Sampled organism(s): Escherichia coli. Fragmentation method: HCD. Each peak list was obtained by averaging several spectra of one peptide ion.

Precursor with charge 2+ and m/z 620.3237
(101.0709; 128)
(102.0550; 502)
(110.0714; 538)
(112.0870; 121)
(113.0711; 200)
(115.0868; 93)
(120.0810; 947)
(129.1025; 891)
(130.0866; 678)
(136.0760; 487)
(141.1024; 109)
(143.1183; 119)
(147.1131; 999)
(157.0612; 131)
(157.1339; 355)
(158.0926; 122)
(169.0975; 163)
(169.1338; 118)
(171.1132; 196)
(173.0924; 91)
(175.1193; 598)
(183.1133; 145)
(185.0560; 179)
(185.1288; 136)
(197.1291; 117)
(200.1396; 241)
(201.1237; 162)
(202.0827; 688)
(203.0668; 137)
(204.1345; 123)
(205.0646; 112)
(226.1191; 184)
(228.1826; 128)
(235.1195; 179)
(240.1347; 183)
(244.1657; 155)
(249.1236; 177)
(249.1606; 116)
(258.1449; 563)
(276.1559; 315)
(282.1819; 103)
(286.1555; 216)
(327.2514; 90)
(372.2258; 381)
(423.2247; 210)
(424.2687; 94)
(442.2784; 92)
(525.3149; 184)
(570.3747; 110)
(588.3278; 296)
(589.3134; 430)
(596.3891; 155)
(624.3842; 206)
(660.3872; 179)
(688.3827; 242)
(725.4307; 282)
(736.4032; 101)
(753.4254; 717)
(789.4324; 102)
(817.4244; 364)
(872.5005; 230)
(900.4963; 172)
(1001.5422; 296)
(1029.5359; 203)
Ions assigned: 102.0550 is immonium E, 112.0870 is immonium R-NH3, 120.0810 is immonium F, 129.1025 is y1-H2O, 130.0866 is y1-NH3, 147.1131 is y1, 228.1826 is a2, 258.1449 is y2-H2O, 276.1559 is y2, 286.1555 is b5-H2O++, 327.2514 is a3, 423.2247 is y3, 424.2687 is b4-H2O, 442.2784 is b4, 525.3149 is b5-CH4SO, 588.3278 is precursor-CH4SO++, 589.3134 is b5, 624.3842 is b6-CH4SO, 660.3872 is a6, 688.3827 is b6, 753.4254 is b7-CH4SO, 789.4324 is a7, 817.4244 is b7, 900.4963 is b8-CH4SO, 1029.5359 is b9-CH4SO
Sequence: RVVSM(ox)VEFEK
How sure: secure
Competing matches: n/a
Elemental formula: C54H90N14O17S; Matched intensity: 52%; Cleavages seen: 6 of 9; Protein: ATP-dependent zinc metalloprotease FtsH (ftsH, P0AAI3); Residues: 378-387; Taxon: Escherichia coli; Order not shown by the fragments: R1-S4